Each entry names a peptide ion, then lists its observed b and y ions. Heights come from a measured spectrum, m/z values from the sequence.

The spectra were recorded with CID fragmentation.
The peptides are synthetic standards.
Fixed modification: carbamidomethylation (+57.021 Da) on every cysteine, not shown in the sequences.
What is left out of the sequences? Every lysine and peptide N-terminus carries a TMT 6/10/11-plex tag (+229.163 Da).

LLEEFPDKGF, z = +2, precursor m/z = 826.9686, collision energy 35
343.25(0.39) "b1";
456.34(0.32) "b2";
470.26(0.01) "y6²⁺";
534.78(0.04) "y7²⁺";
580.37(0.60) "y3";
585.38(0.66) "b3";
599.30(0.01) "y8²⁺";
655.85(0.01) "y9²⁺";
695.39(0.05) "y4";
714.42(0.99) "b4";
715.92(0.34) "b8²⁺";
744.43(0.98) "b9²⁺";
792.45(0.35) "y5";
861.49(0.25) "b5";
939.51(1.00) "y6";
958.54(0.03) "b6";
1068.56(0.38) "y7";
1073.57(0.48) "b7";
1197.60(0.30) "y8";
1310.68(0.42) "y9"

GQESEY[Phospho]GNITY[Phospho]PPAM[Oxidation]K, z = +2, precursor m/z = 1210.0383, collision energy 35
376.28(0.04) "y1";
415.25(0.02) "b2";
523.31(0.04) "y2";
544.29(0.08) "b3";
594.35(0.02) "y3";
631.32(0.03) "b4";
691.40(0.03) "y4";
760.37(0.05) "b5";
788.45(1.00) "y5";
1003.40(0.06) "b6";
1031.48(0.07) "y6";
1060.42(0.02) "b7";
1132.53(0.10) "y7";
1174.46(0.09) "b8";
1245.62(0.03) "y8";
1287.55(0.17) "b9";
1359.66(0.01) "y9";
1388.59(0.02) "b10";
1416.68(0.03) "y10";
1631.62(0.28) "b11";
1875.78(0.02) "y13";
1896.77(0.01) "b14"

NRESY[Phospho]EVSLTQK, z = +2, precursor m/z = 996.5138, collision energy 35
344.21(0.10) "b1";
376.28(0.58) "y1";
500.31(0.38) "b2";
504.33(0.36) "y2";
544.73(0.03) "b6²⁺";
605.38(0.78) "y3";
629.36(0.35) "b3";
637.78(0.06) "b8²⁺";
638.82(0.04) "y8²⁺";
682.34(0.02) "y9²⁺";
694.33(0.05) "b9²⁺";
716.39(0.11) "b4";
718.47(0.45) "y4";
744.85(0.13) "b10²⁺";
805.50(1.00) "y5";
808.88(0.12) "b11²⁺";
824.91(0.22) "y11²⁺";
904.57(0.73) "y6";
959.42(0.35) "b5";
1033.61(0.29) "y7";
1088.46(0.60) "b6";
1187.53(0.60) "b7";
1274.56(0.11) "b8";
1276.64(0.15) "y8";
1363.67(0.46) "y9";
1387.65(0.25) "b9";
1488.69(0.06) "b10";
1492.71(0.04) "y10";
1616.75(0.26) "b11";
1648.81(0.11) "y11"